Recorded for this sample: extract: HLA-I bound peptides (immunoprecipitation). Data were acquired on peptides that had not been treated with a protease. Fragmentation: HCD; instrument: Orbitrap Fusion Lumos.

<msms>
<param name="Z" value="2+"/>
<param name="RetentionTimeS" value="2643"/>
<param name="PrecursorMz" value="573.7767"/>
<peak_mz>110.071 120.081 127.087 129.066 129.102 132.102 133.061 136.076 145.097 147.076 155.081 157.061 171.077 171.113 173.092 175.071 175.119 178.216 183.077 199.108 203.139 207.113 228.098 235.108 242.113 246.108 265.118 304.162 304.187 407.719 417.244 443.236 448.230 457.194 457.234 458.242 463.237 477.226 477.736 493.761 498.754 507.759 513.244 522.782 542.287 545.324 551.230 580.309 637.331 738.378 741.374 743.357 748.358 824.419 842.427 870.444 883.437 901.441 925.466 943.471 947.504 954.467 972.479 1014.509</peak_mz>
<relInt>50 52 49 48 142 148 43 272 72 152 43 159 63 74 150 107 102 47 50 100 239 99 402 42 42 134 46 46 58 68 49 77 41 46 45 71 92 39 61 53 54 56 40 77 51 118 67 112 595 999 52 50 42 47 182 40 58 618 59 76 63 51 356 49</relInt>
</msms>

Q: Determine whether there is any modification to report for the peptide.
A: None.

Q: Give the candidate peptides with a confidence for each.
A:
  SSAYTGYIER	very high, 99%

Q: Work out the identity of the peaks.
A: 738.378 y6 | 901.441 y7 | 637.331 y5 | 228.098 b3-H2O | 972.479 y8 | 136.076 immonium Y | 157.061 b2-H2O | 147.076 a2 | 246.108 b3 | 580.309 y4 | 175.071 b2 | 175.119 y1 | 207.113 internal AY-CO | 477.736 y8-H2O^2+ | 883.437 y7-H2O | 954.467 y8-H2O | 417.244 y3 | 304.162 y2 | 265.118 internal YT | 235.108 internal AY
Likely interfering peptide: TPEEKSAVTAL, charge 2, m/z 573.31; its peaks: 132.102 y1 | 199.108 b2 | 203.139 y2 | 304.187 y3 | 457.194 b4 | 743.357 b7 | 842.427 b8 | 943.471 b9 | 947.504 y9 | 1014.509 b10